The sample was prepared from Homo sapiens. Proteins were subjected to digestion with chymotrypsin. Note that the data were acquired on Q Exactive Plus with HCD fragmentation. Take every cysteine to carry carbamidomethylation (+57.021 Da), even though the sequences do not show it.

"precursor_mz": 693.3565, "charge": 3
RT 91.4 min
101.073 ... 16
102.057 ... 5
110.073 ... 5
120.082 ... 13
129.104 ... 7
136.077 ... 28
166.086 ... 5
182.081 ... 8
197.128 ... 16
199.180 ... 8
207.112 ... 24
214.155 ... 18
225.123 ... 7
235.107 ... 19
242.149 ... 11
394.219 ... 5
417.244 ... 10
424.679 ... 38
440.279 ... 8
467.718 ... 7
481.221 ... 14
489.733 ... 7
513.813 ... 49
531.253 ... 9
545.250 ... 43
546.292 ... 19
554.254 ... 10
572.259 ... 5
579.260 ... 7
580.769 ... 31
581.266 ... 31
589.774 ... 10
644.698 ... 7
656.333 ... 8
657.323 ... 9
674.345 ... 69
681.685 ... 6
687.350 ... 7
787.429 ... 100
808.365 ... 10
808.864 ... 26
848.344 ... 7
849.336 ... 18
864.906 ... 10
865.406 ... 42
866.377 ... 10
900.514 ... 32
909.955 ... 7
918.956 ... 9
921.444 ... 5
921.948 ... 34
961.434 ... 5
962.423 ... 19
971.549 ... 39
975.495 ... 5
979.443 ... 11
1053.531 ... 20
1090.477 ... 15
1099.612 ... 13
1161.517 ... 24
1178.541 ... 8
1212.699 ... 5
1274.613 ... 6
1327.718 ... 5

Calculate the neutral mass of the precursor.
In daltons, 2077.048, from (m/z − 1.00728) × 3.

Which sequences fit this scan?
1. QLEQDHDLQAILQEREL [near certain, 99%]

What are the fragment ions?
787.43,y6
674.35,y5
545.25,b9-H2O++
971.55,y8
424.68,b7-H2O++
900.51,y7
581.27,b10-NH3++
580.77,b10-H2O++
1161.52,b10-NH3
546.29,y4
962.42,b8-NH3
214.16,a2
849.34,b7-NH3
101.07,a1
1090.48,b9-NH3
481.22,b8-H2O++
1099.61,y9
979.44,b8
242.15,b2
554.25,b9++
589.77,b10++
417.24,y3
918.96,y15++
657.32,y5-NH3
1178.54,b10
656.33,y5-H2O
909.96,y15-H2O++
687.35,parent-H2O+++
225.12,b2-NH3
848.34,b7-H2O
110.07,Imm-H
975.50,y16++
961.43,b8-H2O
1327.72,y11
394.22,y6++
1212.70,y10

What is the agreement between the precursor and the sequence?
m/z calculated: 693.3553. Resulting error: +1.8 ppm.